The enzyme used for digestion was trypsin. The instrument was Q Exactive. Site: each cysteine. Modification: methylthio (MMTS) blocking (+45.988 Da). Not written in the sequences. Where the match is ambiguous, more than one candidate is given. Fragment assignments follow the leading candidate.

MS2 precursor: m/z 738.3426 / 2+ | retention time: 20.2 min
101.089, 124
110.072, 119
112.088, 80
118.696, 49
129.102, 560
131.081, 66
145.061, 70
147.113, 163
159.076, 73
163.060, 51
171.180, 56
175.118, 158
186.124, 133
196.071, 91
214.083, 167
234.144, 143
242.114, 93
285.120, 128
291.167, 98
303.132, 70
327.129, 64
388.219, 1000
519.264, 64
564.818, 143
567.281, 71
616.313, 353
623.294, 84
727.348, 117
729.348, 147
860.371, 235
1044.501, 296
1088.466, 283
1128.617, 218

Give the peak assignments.
129.102: y1-H2O
131.081: internal SA-CO
145.061: b2
147.113: y1
159.076: internal SA
214.083: b3-H2O
234.144: y2
242.114: internal PGS
285.120: b4-H2O
291.167: y3
303.132: b4
388.219: y4
519.264: y5
616.313: y6
727.348: y7-NH3
729.348: parent-H2O 2+
860.371: b9
1044.501: y10
1088.466: b11

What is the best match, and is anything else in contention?
GSSAEGDKQPMPGSK
Confidence: confident

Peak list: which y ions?
y1, y2, y3, y4, y5, y6 and y10.

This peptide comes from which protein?
Serine/threonine-protein kinase 10 (STK10, F1NBT0), residues 430 to 444.